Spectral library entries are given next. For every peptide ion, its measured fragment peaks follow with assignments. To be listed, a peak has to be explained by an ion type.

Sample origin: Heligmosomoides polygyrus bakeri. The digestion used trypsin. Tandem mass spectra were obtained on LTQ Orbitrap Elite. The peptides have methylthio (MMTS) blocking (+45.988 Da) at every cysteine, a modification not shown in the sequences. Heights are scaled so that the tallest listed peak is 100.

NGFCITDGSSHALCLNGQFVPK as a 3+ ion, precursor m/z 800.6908
120.080:56 <immonium F>
144.076:13 <a2>
147.110:6 <y1>
172.071:49 <b2>
177.102:5 <int. GF-CO>
205.097:4 <int. GF>
226.154:10 <y2-H2O>
235.093:7 <int. CI-CO>
244.165:100 <y2>
263.088:4 <int. CI>
269.078:4 <int. FC-CO>
291.145:6 <a3>
297.073:5 <int. FC>
302.114:14 <b3-NH3>
319.140:78 <b3>
343.234:8 <y3>
468.138:12 <b4>
490.302:4 <y4>
675.376:5 <y6>
686.848:5 <y12(2+)>
730.370:2 <y13(2+)>
789.433:6 <y7>
802.388:18 <y15(2+)>
859.902:16 <y16(2+)>
910.427:62 <y17(2+)>
957.962:3 <y18-H2O(2+)>
966.969:27 <y18(2+)>
1041.466:55 <y19(2+)>
1051.508:11 <y9>
1115.000:10 <y20(2+)>
1143.511:5 <y21(2+)>
1164.591:9 <y10>
1235.634:8 <y11>
1372.689:3 <y12>
Estimated confidence: firm

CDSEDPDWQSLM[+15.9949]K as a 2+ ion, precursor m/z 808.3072
122.009:5 <a1>
147.112:8 <y1>
203.068:2 <int. DS>
213.089:4 <int. DP>
237.036:12 <a2>
245.077:4 <int. ED>
265.031:40 <b2>
294.148:16 <y2>
324.071:3 <a3>
328.114:3 <int. DPD>
332.109:36 <int. DSE>
334.052:16 <b3-H2O>
352.064:23 <b3>
447.137:6 <int. DSED>
453.111:4 <a4>
463.096:14 <b4-H2O>
478.748:3 <y8-CH4SO(2+)>
481.106:8 <b4>
494.265:28 <y4>
510.745:27 <y8(2+)>
527.226:5 <int. PDWQ>
568.254:8 <y9(2+)>
578.122:11 <b5-H2O>
596.137:19 <b5>
605.298:4 <y5-NH3>
622.324:15 <y5>
727.345:3 <int. PDWQSL>
744.401:6 <y6-CH4SO>
859.432:2 <y7-CH4SO>
923.430:9 <y7>
956.484:33 <y8-CH4SO>
994.290:4 <b8>
1002.467:4 <y8-H2O>
1020.482:100 <y8>
1071.511:10 <y9-CH4SO>
1122.346:2 <b9>
1135.508:32 <y9>
1264.552:7 <y10>
1287.588:3 <y11-CH4SO>
1351.581:7 <y11>
Estimated confidence: firm

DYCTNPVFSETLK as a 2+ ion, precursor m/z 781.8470
130.084:1 <y1-NH3>
136.075:5 <immonium Y>
147.112:4 <y1>
169.133:2 <int. PV-CO>
197.127:3 <int. PV>
251.099:74 <a2>
260.194:3 <y2>
279.097:53 <b2>
311.172:2 <int. NPV>
344.197:2 <int. PVF>
361.244:6 <y3>
365.096:6 <int. CTN>
410.086:1 <b3-H2O>
428.094:13 <b3>
460.758:12 <y8(2+)>
490.288:4 <y4>
511.132:6 <b4-H2O>
517.773:3 <y9(2+)>
529.143:5 <b4>
560.269:4 <int. PVFSE>
577.320:13 <y5>
625.181:4 <b5-H2O>
661.320:4 <int. PVFSET>
724.389:20 <y6>
823.454:8 <y7>
902.499:3 <y8-H2O>
920.508:100 <y8>
1017.525:2 <y9-NH3>
1034.551:21 <y9>
1117.580:1 <y10-H2O>
1135.599:17 <y10>
1266.582:1 <y11-H2O>
1284.596:14 <y11>
Estimated confidence: firm

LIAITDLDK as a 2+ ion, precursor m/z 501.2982
147.113:2 <y1>
157.133:4 <int. IA-CO>
185.128:6 <int. IA>
199.180:80 <a2>
227.175:25 <b2>
262.140:6 <y2>
286.176:2 <int. AIT>
298.213:8 <b3>
330.166:3 <int. ITD>
375.224:7 <y3>
401.204:9 <int. AITD>
490.252:5 <y4>
573.290:1 <y5-H2O>
591.300:19 <y5>
704.384:15 <y6>
757.412:2 <y7-H2O>
775.420:100 <y7>
888.505:10 <y8>
Estimated confidence: firm

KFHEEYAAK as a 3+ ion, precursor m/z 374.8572
102.055:24 <immonium E>
110.070:26 <immonium H>
120.080:5 <immonium F>
130.085:38 <y1-NH3>
136.075:53 <immonium Y>
147.112:46 <y1>
198.605:14 <b3-NH3(2+)>
200.138:7 <y2-H2O>
207.117:7 <b3(2+)>
218.150:41 <y2>
226.629:5 <y4(2+)>
235.108:8 <int. YA>
257.140:12 <int. FH-CO>
263.126:15 <b4-NH3(2+)>
271.640:5 <b4(2+)>
285.135:27 <int. FH>
289.187:40 <y3>
327.648:35 <b5-NH3(2+)>
336.161:10 <b5(2+)>
369.181:100 <prec-NH3(3+)>
409.180:24 <b6-NH3(2+)>
417.693:14 <b6(2+)>
424.200:46 <y7(2+)>
444.699:13 <b7-NH3(2+)>
452.248:37 <y4>
480.219:6 <b8-NH3(2+)>
488.730:15 <b8(2+)>
497.736:58 <y8(2+)>
525.250:9 <b4-NH3>
543.219:7 <int. FHEE>
563.284:6 <y5-H2O>
581.294:16 <y5>
654.290:22 <b5-NH3>
671.316:7 <b5>
692.326:5 <y6-H2O>
710.337:25 <y6>
817.353:13 <b6-NH3>
834.380:6 <b6>
888.391:9 <b7-NH3>
905.417:7 <b7>
Estimated confidence: firm